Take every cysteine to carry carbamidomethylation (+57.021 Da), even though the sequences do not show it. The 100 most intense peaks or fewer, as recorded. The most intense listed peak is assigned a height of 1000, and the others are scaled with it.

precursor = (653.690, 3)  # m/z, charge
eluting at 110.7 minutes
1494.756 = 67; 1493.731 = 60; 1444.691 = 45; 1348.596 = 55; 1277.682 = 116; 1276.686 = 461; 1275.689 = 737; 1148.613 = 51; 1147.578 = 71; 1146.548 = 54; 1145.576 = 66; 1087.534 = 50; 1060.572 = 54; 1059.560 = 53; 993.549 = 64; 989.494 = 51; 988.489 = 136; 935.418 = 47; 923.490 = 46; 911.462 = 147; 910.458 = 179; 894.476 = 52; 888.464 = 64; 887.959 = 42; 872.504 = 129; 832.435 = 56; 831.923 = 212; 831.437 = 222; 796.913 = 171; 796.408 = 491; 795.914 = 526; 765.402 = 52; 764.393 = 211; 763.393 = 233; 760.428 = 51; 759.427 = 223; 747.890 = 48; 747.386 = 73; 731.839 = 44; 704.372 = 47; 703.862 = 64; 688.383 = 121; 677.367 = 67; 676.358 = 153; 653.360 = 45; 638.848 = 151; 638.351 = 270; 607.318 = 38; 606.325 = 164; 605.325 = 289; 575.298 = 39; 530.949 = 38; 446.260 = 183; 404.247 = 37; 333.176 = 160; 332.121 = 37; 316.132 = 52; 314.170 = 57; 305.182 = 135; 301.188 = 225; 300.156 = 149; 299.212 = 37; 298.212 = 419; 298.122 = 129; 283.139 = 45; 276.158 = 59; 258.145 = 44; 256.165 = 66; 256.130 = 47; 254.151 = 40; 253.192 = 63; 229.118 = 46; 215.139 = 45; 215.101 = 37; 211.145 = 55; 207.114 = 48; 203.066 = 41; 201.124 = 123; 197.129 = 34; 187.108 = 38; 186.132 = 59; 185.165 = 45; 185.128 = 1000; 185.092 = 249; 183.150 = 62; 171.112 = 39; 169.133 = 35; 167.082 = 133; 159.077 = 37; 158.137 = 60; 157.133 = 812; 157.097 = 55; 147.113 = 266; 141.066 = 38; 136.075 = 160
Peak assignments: none made
Proposed peptides: unassigned

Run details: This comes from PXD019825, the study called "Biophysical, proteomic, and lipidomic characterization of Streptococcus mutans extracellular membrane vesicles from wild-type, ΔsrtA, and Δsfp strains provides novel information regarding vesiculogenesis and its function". Derived from Streptococcus mutans serotype C. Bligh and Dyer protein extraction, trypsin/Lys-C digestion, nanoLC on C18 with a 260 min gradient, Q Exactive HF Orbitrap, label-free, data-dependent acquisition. Sample details: material: cytoplasmic membrane; medium: Terleckyj defined medium; genotype: srtA deletion. The enzyme used for digestion was trypsin. Data were collected on Q Exactive HF.